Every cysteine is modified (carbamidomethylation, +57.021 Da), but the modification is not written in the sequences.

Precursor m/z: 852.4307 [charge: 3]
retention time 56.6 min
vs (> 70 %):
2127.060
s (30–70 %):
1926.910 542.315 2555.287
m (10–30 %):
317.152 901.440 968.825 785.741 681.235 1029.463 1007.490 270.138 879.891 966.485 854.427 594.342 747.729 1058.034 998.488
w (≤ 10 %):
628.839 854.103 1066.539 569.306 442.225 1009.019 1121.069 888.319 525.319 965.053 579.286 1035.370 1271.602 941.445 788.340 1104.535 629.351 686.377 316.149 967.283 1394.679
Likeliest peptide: SDIILSGADYQHTETLLEKEHR - 90%
Calculated monoisotopic mass: 2554.2663 Da | Precursor mass error: +1.5 ppm | Share of listed intensity explained: 52% | From protein: Phytoene desaturase (SAMN05444388_10339, A0A1M5KE73) | Location: 267-288 | Protein's organism: Flavobacterium johnsoniae
Fragment ions: {"b3": 316.15, "b5": 542.32, "y4": 569.31, "b6": 629.35, "b7": 686.38, "b9-H2O": 854.43, "y17-H2O++": 998.49, "y17++": 1007.49, "b19++": 1058.03, "y16": 1926.91, "y18": 2127.06, "precursor": 2555.29}

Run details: Sample organism: Flavobacterium johnsoniae. Sample details: medium: CYE medium. The proteins underwent trypsin digestion. Acquired on timsTOF Pro.